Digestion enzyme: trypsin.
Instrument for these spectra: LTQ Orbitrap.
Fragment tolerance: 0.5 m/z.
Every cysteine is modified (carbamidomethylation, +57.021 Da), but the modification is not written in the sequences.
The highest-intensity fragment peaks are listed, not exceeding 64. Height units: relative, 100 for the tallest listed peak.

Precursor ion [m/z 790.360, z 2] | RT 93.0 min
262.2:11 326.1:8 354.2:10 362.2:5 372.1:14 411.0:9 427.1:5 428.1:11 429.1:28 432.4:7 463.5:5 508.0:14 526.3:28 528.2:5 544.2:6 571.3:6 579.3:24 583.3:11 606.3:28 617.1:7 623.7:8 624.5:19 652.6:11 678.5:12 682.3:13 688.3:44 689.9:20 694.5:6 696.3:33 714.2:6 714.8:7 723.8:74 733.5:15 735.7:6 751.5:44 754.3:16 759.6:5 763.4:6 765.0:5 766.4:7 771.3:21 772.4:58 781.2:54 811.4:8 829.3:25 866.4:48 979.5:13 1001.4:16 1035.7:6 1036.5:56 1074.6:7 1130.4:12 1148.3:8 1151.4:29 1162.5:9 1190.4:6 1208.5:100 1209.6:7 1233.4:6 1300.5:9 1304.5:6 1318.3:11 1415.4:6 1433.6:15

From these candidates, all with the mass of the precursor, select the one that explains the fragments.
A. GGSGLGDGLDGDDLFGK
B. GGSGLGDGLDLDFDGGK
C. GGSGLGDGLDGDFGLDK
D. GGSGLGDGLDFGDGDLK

The answer is C.

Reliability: good
Interpreted peaks: y12 1208.5; y10 1036.5; p-18(2+) 781.2; y8 866.4; y7 751.5; b9-18 696.3; y11 1151.4; b7-18 526.3; b6 429.1; b10 829.3; y5 579.3; y14(2+) 689.9; b12 1001.4; y15(2+) 733.5; b16 1433.6; b5 372.1; y9 979.5; b13-18 1130.4; y2 262.2; b5-18 354.2; b15-18 1300.5; b10-18 811.4; y12 iso1 1209.6; b7 544.2; y12-18 1190.4; y6 694.5; y13-17 1304.5